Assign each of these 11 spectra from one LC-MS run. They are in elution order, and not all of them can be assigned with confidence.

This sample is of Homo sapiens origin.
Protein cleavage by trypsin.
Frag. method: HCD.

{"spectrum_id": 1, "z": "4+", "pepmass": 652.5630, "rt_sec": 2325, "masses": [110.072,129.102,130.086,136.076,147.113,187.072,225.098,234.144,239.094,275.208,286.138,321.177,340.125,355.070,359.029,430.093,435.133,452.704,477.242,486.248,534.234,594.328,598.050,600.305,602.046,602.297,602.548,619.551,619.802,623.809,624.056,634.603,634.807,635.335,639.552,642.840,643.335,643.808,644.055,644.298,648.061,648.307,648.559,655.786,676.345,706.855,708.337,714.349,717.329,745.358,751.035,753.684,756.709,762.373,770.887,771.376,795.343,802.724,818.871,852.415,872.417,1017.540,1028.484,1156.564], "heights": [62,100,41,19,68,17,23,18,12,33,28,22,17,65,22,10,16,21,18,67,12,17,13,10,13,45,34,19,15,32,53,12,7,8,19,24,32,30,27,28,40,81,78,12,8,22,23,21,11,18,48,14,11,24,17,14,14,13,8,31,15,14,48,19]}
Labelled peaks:
* 147.113 = y1
* 234.144 = y2
* 321.177 = y3
* 872.417 = y7
* 486.248 = y8^2+
* 600.305 = y10^2+
* 706.855 = y12^2+
* 770.887 = y13^2+
* 852.415 = y14^2+
* 756.709 = y19^3+
* 602.046 = y20^4+
* 623.809 = y21^4+
* 340.125 = b3
* 452.704 = b8^2+
* 534.234 = b9^2+
* 818.871 = b14^2+
* 717.329 = b18^3+
* 129.102 = y1-18
* 130.086 = y1-17
* 477.242 = y8-18^2+
* 762.373 = y13-17^2+
* 745.358 = b13-18^2+
* 648.061 = precursor-18^4+
* 648.307 = precursor-17^4+
* 110.072 = H immonium
* 136.076 = Y immonium
* 624.056 = y21^4+ M+1
* 648.559 = precursor-17^4+ M+1
ID: N(deam)SHQNKGHYQNVVEVREEHSSK (confidence 80%); NSHQN(deam)KGHYQNVVEVREEHSSK (confidence 10%); NSHQ(deam)NKGHYQNVVEVREEHSSK (confidence 5%)

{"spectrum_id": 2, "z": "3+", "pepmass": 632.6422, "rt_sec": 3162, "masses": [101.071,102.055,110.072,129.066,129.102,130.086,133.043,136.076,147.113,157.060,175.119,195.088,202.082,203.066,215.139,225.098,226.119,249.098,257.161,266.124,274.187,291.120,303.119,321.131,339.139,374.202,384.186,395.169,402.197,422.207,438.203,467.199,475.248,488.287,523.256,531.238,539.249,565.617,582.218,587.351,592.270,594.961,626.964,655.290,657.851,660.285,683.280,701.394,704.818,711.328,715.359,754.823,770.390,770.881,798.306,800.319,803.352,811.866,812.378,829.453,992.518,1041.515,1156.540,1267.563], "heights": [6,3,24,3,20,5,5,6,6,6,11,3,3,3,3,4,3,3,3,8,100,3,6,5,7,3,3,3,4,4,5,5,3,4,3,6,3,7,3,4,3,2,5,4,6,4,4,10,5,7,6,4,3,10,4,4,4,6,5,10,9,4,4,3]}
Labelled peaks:
* 175.119 = y1
* 274.187 = y2
* 488.287 = y4
* 587.351 = y5
* 701.394 = y6
* 829.453 = y7
* 992.518 = y8
* 657.851 = y11^2+
* 715.359 = y12^2+
* 565.617 = y14^3+
* 202.082 = b2
* 339.139 = b3
* 467.199 = b4
* 582.218 = b5
* 655.290 = b11^2+
* 704.818 = b12^2+
* 811.866 = b14^2+
* 257.161 = y2-17
* 770.390 = y13-18^2+
* 770.881 = y13-17^2+
* 321.131 = b3-18
* 225.098 = b4-18^2+
* 803.352 = b14-17^2+
* 626.964 = precursor-17^3+
* 195.088 = int(GH)
* 266.124 = int(HQ)
* 101.071 = Q immonium
* 110.072 = H immonium
* 136.076 = Y immonium
ID: NSHQN(deam)KGHYQNVVDVR (confidence 99%)
Error: +0.7 ppm; Order not fixed by the main ion series: N1-S2, K6-H8, V13-D14

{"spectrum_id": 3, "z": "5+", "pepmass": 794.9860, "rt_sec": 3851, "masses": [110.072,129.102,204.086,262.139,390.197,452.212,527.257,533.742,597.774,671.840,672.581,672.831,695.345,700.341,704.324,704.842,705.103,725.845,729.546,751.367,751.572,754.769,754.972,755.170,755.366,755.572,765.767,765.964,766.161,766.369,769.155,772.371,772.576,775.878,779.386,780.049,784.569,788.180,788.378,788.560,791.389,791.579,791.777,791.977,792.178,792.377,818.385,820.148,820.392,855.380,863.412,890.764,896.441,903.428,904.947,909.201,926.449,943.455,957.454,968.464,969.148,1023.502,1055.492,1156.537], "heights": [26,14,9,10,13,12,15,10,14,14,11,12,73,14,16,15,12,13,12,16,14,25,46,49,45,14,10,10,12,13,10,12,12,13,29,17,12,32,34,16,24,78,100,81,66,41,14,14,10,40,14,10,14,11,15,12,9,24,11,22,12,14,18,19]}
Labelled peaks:
* 262.139 = y2
* 390.197 = y3
* 527.257 = y4
* 695.345 = y6
* 855.380 = y7
* 968.464 = y8
* 1055.492 = y9
* 1156.537 = y10
* 779.386 = y20^3+
* 926.449 = y24^3+
* 969.148 = y25^3+
* 1023.502 = y26^3+
* 754.769 = y32^5+
* 766.369 = b7
* 903.428 = b8
* 452.212 = b8^2+
* 533.742 = b9^2+
* 597.774 = b10^2+
* 704.324 = b12^2+
* 818.385 = b14^2+
* 863.412 = b22^3+
* 896.441 = b23^3+
* 129.102 = y1-18
* 791.389 = precursor-18^5+
* 791.579 = precursor-17^5+
* 110.072 = H immonium
* 754.972 = y32^5+ M+1
* 755.170 = y32^5+ M+2
* 755.366 = y32^5+ M+3
* 791.777 = precursor-17^5+ M+1
* 791.977 = precursor-17^5+ M+2
* 792.178 = precursor-17^5+ M+3
ID: NSHQNKGHYQNVVEVREEHSSKVQTSLC(cam)PAHQDK (confidence 90%)
Error: +1.2 ppm; Order not fixed by the main ion series: N1-S2, H3-G7, N11-V12, V13-E14, V15-K22, P29-A30, D33-K34

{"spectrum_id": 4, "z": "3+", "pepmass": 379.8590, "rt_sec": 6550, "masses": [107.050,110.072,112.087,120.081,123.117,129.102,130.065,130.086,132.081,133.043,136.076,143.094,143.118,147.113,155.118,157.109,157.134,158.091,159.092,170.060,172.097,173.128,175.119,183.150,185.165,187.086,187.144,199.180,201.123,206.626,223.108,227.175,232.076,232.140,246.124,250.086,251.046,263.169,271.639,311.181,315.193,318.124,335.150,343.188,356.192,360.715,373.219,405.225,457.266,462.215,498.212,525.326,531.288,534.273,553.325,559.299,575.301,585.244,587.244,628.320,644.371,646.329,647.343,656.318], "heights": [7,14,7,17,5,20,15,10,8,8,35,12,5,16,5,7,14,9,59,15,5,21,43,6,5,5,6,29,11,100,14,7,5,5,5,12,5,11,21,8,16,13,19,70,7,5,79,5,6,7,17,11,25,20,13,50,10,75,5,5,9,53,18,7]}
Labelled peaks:
* 175.119 = y1
* 335.150 = y2
* 498.212 = y3
* 585.244 = y4
* 343.188 = b2
* 172.097 = b2^2+
* 553.325 = b4
* 157.109 = y1-18
* 158.091 = y1-17
* 318.124 = y2-17
* 315.193 = a2
* 525.326 = a4
* 112.087 = R-17 immonium
* 133.043 = C(cam) immonium
* 136.076 = Y immonium
* 159.092 = W immonium
ID: RWPISYC(cam)R (confidence 99%)
Error: +0.2 ppm; Order not fixed by the main ion series: R1-W2, P3-I4

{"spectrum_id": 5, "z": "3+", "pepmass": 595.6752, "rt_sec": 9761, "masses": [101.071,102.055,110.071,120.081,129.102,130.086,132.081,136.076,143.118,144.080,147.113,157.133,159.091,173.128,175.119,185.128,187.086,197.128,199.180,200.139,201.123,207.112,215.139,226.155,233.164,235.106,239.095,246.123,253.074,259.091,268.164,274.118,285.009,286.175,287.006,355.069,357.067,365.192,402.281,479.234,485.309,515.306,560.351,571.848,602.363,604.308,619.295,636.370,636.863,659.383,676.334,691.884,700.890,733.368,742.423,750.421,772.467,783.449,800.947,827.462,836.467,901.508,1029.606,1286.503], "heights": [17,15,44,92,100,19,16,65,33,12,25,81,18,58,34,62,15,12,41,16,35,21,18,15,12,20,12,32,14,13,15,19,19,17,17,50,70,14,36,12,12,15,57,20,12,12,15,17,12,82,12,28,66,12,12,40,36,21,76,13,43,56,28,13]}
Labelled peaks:
* 147.113 = y1
* 402.281 = y3
* 602.363 = y5
* 659.383 = y6
* 772.467 = y7
* 901.508 = y8
* 1029.606 = y9
* 515.306 = y9^2+
* 571.848 = y10^2+
* 636.370 = y11^2+
* 700.890 = y12^2+
* 750.421 = y13^2+
* 800.947 = y14^2+
* 836.467 = y15^2+
* 185.128 = b2
* 286.175 = b3
* 129.102 = y1-18
* 130.086 = y1-17
* 691.884 = y12-18^2+
* 827.462 = y15-18^2+
* 268.164 = b3-18
* 157.133 = a2
* 173.128 = int(TV-28)
* 201.123 = int(TV)
* 259.091 = int(EE)
* 102.055 = E immonium
ID: LATVEELKEIGAEVRK (confidence 99%)
Error: -0.3 ppm; Order not fixed by the main ion series: A12-E13, V14-R15

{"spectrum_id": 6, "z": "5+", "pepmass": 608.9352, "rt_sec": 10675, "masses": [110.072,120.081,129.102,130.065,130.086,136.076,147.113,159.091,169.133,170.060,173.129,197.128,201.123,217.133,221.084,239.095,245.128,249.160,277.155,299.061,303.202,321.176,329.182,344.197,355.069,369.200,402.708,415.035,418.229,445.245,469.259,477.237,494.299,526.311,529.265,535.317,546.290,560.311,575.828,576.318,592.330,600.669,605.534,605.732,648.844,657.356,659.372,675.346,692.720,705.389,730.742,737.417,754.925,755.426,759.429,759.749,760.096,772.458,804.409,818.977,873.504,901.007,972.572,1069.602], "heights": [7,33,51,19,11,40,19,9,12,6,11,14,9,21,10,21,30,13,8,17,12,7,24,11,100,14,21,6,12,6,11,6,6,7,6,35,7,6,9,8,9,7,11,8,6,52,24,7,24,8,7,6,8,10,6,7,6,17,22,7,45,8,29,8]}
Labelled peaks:
* 147.113 = y1
* 321.176 = y3
* 592.330 = y6
* 804.409 = y8
* 402.708 = y8^2+
* 648.844 = y12^2+
* 705.389 = y13^2+
* 754.925 = y14^2+
* 818.977 = y15^2+
* 600.669 = y16^3+
* 692.720 = y18^3+
* 759.429 = y20^3+
* 129.102 = y1-18
* 130.086 = y1-17
* 605.534 = precursor-17^5+
* 110.072 = H immonium
* 136.076 = Y immonium
* 605.732 = precursor-17^5+ M+1
* 755.426 = y14^2+ M+1
ID: TRKESYSIYIYKVLKQVHPDTGISSK (confidence 90%)
Error: +0.1 ppm; Order not fixed by the main ion series: T1-Y6, S7-I8, Y9-I10, K15-H18, P19-D20, T21-I23

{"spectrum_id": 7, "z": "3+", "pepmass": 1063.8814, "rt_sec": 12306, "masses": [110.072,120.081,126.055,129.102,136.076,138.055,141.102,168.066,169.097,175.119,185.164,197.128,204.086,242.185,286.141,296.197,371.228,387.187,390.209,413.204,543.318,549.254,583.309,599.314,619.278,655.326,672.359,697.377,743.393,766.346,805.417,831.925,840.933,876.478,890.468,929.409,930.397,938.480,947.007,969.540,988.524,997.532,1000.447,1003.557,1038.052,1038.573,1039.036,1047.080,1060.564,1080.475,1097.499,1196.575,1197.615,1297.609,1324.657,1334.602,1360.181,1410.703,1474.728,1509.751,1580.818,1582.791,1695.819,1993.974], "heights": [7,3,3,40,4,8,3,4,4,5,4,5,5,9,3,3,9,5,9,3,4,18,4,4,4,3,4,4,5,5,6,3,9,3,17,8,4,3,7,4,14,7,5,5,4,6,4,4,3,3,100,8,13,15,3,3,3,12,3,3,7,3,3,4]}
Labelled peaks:
* 175.119 = y1
* 390.209 = y3
* 619.278 = y5
* 766.346 = y6
* 929.409 = y7
* 1000.447 = y8
* 1097.499 = y9
* 549.254 = y9^2+
* 1196.575 = y10
* 1297.609 = y11
* 1410.703 = y12
* 1509.751 = y13
* 1580.818 = y14
* 1695.819 = y15
* 1474.728 = y27^2+
* 242.185 = b2
* 371.228 = b3
* 543.318 = b5
* 672.359 = b6
* 743.393 = b7
* 890.468 = b8
* 1003.557 = b9
* 1060.564 = b10
* 1197.615 = b11
* 599.314 = b11^2+
* 697.377 = b13^2+
* 805.417 = b15^2+
* 840.933 = b16^2+
* 947.007 = b18^2+
* 997.532 = b19^2+
* 1047.080 = b20^2+
* 1080.475 = y9-17
* 655.326 = b6-17
* 831.925 = b16-18^2+
* 938.480 = b18-17^2+
* 988.524 = b19-18^2+
* 1038.052 = b20-18^2+
* 141.102 = int(PA-28)
* 169.097 = int(PA)
* 197.128 = int(PV)
* 286.141 = int(N(deam)AV)
* 387.187 = int(VTN(deam)A)
* 413.204 = int(PVTN(deam))
* 583.309 = int(PVTN(deam)AV)
* 110.072 = H immonium
* 120.081 = F immonium
* 136.076 = Y immonium
ID: LKETAEAFLGHPVTN(deam)AVITVPAYFNDSQR (confidence 99%)
Error: +2.6 ppm; Order not fixed by the main ion series: L1-K2, T4-A5, P12-V13, N25-D26, S27-Q28

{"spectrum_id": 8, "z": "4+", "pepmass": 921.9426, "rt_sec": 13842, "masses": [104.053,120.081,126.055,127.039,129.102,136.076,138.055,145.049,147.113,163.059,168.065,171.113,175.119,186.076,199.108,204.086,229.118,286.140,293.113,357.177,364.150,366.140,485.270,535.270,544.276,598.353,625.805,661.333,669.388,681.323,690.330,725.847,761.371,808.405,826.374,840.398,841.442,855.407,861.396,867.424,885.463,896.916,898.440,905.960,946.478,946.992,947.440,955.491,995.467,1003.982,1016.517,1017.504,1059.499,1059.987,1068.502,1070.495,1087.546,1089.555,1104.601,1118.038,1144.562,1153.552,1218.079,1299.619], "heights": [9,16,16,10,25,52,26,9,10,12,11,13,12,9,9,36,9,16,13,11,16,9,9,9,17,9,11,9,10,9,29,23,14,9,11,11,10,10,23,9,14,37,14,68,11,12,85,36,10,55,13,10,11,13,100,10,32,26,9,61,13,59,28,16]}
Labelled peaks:
* 147.113 = y1
* 861.396 = y16^2+
* 896.916 = y17^2+
* 947.440 = y18^2+
* 1003.982 = y19^2+
* 1068.502 = y20^2+
* 1118.038 = y21^2+
* 1153.552 = y22^2+
* 1218.079 = y23^2+
* 1299.619 = y24^2+
* 199.108 = b2
* 357.177 = b4
* 485.270 = b5
* 598.353 = b6
* 669.388 = b7
* 885.463 = b9
* 1016.517 = b10
* 1087.546 = b11
* 544.276 = b11^2+
* 625.805 = b12^2+
* 690.330 = b13^2+
* 725.847 = b14^2+
* 129.102 = y1-18
* 995.467 = y19-17^2+
* 1059.499 = y20-18^2+
* 1059.987 = y20-17^2+
* 1144.562 = y22-18^2+
* 535.270 = b11-18^2+
* 681.323 = b13-18^2+
* 171.113 = a2
* 229.118 = int(VE)
* 293.113 = int(YE)
* 364.150 = int(AYE)
* 104.053 = M immonium
* 136.076 = Y immonium
ID: TPASKIASEMAYEAVELTAAEMRGTGEESREGGQK (confidence 99%)
Error: +0.2 ppm; Order not fixed by the main ion series: T1-P2, A3-S4, S8-E9, A20-Q34

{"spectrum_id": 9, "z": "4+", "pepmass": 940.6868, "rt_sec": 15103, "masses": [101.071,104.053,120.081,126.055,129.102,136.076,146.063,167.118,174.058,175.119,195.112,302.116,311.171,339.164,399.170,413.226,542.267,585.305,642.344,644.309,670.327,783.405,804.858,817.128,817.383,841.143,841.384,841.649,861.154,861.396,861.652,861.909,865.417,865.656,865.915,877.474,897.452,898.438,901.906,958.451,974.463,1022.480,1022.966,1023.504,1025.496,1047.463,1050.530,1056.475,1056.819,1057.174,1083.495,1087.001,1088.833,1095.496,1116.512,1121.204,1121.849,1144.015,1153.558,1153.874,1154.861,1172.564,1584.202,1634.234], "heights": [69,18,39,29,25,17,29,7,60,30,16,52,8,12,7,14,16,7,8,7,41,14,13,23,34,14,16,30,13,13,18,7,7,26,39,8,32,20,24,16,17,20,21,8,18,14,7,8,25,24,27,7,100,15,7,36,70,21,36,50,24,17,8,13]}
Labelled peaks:
* 175.119 = y1
* 413.226 = y3
* 542.267 = y4
* 670.327 = y5
* 783.405 = y6
* 897.452 = y7
* 1025.496 = y8
* 1172.564 = y9
* 644.309 = y10^2+
* 1056.475 = y26^3+
* 1088.833 = y27^3+
* 1121.204 = y28^3+
* 841.143 = y28^4+
* 1153.558 = y29^3+
* 174.058 = b1
* 302.116 = b2
* 399.170 = b3
* 146.063 = a1
* 101.071 = Q immonium
* 104.053 = M immonium
* 120.081 = F immonium
ID: (ac)-MQPPPPGPLGDC(cam)LRDWEDLQQDFQNIQETHR (confidence 90%)
Error: -0.7 ppm; Order not fixed by the main ion series: P6-Q21, T29-H30

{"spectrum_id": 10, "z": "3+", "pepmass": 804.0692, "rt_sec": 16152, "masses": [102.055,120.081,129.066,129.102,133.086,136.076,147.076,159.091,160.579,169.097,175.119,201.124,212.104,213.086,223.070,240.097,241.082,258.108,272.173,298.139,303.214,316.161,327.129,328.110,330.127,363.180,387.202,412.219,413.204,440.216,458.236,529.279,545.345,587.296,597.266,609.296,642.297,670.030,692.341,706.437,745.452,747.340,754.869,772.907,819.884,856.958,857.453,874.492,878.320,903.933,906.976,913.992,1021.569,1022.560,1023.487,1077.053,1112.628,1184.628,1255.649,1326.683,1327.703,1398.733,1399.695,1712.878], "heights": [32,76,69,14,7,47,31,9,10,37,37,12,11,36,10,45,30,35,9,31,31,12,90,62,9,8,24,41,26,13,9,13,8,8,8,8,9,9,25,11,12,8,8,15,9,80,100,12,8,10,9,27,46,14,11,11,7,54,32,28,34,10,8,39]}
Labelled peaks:
* 175.119 = y1
* 303.214 = y2
* 545.345 = y4
* 745.452 = y6
* 874.492 = y7
* 1021.569 = y8
* 1184.628 = y9
* 1255.649 = y10
* 1326.683 = y11
* 772.907 = y13^2+
* 1712.878 = y15
* 856.958 = y15^2+
* 1077.053 = y19^2+
* 258.108 = b2
* 240.097 = b2-18
* 241.082 = b2-17
* 102.055 = a1
* 169.097 = int(PA)
* 201.124 = int(SL)
* 213.086 = int(PD)
* 387.202 = int(PAFA)
* 458.236 = int(PAFAA)
* 529.279 = int(PAFAAA)
* 120.081 = F immonium
* 136.076 = Y immonium
* 857.453 = y15^2+ M+1
ID: EQPDN(deam)IPAFAAAYFESLLEKR (confidence 98%)
Error: +0.2 ppm; Order not fixed by the main ion series: E1-Q2, P3-I6, P7-A8, F9-A10, S16-L17, L18-E19

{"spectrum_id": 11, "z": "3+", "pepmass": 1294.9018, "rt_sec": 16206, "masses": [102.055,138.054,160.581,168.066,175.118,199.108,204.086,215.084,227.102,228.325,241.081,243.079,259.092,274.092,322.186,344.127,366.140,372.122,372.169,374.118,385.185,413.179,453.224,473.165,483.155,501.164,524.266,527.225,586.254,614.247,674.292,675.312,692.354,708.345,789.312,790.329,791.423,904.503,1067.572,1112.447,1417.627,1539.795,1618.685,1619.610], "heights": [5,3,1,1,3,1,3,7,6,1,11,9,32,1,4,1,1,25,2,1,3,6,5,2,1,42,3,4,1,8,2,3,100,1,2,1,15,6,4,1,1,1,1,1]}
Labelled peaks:
* 175.118 = y1
* 322.186 = y2
* 453.224 = y3
* 524.266 = y4
* 692.354 = y6
* 791.423 = y7
* 904.503 = y8
* 1067.572 = y9
* 199.108 = int(PE-28)
* 227.102 = int(PE)
* 241.081 = int(EE-18)
* 259.092 = int(EE)
* 413.179 = int(PEW)
* 527.225 = int(PEWN)
* 674.292 = int(PEWNF)
* 102.055 = E immonium
ID: C(cam)VEELPEWNFDGSSTLQSEGSNSDM(ox)YLVPAAMFR (confidence 60%)